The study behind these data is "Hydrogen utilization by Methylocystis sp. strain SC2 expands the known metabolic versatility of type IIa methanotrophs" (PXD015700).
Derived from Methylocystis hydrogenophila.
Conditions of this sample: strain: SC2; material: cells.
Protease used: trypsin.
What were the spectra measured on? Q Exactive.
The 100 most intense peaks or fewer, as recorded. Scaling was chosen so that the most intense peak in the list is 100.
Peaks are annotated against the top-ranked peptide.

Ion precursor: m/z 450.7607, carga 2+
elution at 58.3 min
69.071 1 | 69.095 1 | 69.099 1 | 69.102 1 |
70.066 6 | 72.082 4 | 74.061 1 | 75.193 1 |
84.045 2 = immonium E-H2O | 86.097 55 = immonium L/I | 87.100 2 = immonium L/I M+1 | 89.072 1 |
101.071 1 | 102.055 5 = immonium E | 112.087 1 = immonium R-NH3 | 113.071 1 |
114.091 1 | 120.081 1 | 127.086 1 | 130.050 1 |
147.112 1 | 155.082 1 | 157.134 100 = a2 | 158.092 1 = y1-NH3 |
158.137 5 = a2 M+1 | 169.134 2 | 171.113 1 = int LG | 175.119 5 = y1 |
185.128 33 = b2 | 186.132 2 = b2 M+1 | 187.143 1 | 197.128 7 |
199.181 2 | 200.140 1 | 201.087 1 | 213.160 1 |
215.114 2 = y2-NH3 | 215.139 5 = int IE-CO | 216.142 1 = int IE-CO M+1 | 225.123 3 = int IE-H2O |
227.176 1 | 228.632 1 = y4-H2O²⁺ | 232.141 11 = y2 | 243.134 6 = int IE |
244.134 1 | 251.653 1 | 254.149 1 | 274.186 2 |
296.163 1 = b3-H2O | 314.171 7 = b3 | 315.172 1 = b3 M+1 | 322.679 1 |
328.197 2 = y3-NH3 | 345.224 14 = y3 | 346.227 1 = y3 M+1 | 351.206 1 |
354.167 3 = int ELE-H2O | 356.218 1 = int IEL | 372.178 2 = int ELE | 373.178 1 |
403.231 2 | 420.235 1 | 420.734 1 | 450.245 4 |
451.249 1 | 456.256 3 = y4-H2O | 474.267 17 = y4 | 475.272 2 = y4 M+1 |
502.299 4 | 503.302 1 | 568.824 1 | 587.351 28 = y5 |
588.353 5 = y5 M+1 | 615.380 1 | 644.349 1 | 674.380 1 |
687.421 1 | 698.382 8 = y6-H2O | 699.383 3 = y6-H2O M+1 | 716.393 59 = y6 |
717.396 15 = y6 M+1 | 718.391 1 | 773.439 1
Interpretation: AIELELGR
Est. probability: 99%
PTMs: none | Chemical formula: C39H69N11O13 | Calculated mass: 899.5076 Da | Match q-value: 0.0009 | Precursor neutral mass: 899.507 Da | Order taken from the database: A1-I2